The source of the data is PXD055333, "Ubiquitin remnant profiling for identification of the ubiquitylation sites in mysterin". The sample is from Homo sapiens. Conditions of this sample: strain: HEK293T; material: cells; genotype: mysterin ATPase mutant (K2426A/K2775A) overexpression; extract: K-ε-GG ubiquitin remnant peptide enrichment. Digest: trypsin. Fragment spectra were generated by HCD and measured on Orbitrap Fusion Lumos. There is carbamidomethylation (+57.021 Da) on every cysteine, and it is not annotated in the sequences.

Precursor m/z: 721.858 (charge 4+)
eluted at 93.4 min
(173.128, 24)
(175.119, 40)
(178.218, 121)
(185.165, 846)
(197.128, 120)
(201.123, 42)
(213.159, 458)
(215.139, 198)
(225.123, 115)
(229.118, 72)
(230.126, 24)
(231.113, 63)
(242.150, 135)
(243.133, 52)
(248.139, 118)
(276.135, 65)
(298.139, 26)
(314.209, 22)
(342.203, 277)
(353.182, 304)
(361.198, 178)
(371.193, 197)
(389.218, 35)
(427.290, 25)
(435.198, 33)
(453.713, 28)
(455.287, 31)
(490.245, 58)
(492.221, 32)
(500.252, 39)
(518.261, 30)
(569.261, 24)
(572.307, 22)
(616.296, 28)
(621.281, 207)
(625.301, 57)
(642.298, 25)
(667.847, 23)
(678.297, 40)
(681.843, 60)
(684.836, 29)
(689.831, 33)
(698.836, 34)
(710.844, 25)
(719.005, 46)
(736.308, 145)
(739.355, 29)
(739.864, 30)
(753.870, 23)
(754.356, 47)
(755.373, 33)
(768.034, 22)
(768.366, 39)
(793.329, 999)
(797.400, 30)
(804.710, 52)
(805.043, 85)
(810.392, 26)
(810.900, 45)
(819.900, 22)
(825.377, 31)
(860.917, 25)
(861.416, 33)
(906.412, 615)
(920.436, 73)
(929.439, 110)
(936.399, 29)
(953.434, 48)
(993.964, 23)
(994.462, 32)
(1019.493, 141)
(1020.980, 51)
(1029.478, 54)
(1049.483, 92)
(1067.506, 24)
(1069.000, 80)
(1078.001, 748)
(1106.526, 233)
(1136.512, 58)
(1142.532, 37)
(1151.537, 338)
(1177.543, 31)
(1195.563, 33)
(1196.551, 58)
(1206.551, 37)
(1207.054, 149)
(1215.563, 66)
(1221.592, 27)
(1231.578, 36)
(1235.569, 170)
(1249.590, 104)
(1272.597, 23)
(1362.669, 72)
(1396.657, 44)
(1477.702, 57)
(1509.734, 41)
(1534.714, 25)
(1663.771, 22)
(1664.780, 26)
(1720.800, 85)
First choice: LVEIQFPAEHGWK[+114.0429]ESLLGDMEWR 99%
Backbone bonds with an ion: 21 of 22 | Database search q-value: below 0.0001 | Precursor neutral mass: 2883.403 Da | Residues the ladder does not order: L1-V2
Ion assignments: {"175.119": "y(1)", "361.198": "y(2)", "490.245": "y(3)", "621.281": "y(4)", "736.308": "y(5)", "793.329": "y(6)", "906.412": "y(7)", "453.713": "y(7) 2+", "1019.493": "y(8)", "1106.526": "y(9)", "1235.569": "y(10)", "1477.702": "y(11)", "739.355": "y(11) 2+", "1663.771": "y(12)", "1720.800": "y(13)", "860.917": "y(13) 2+", "929.439": "y(14) 2+", "993.964": "y(15) 2+", "1029.478": "y(16) 2+", "1078.001": "y(17) 2+", "719.005": "y(17) 3+", "1151.537": "y(18) 2+", "768.034": "y(18) 3+", "1215.563": "y(19) 2+", "213.159": "b(2)", "342.203": "b(3)", "455.287": "b(4)", "755.373": "b(19) 3+", "920.436": "y(14)-H2O 2+", "1069.000": "y(17)-H2O 2+", "1142.532": "y(18)-H2O 2+", "1206.551": "y(19)-H2O 2+", "1207.054": "y(19)-NH3 2+", "185.165": "a(2)", "314.209": "a(3)", "427.290": "a(4)", "173.128": "internal-SL-CO", "201.123": "internal-SL", "215.139": "internal-EI-CO", "225.123": "internal-EI-H2O", "229.118": "internal-VE", "242.150": "internal-IQ", "243.133": "internal-EI", "248.139": "internal-QF-CO", "276.135": "internal-QF", "298.139": "internal-PAE", "353.182": "internal-EIQ-H2O", "371.193": "internal-EIQ", "389.218": "internal-IQF", "435.198": "internal-PAEH", "492.221": "internal-PAEHG", "518.261": "internal-EIQF", "572.307": "internal-K[+114.0429]ESL", "678.297": "internal-PAEHGW", "739.864": "y(11) 2+ M+1", "768.366": "y(18) 3+ M+1", "861.416": "y(13) 2+ M+1", "994.462": "y(15) 2+ M+1", "1664.780": "y(12) M+1"}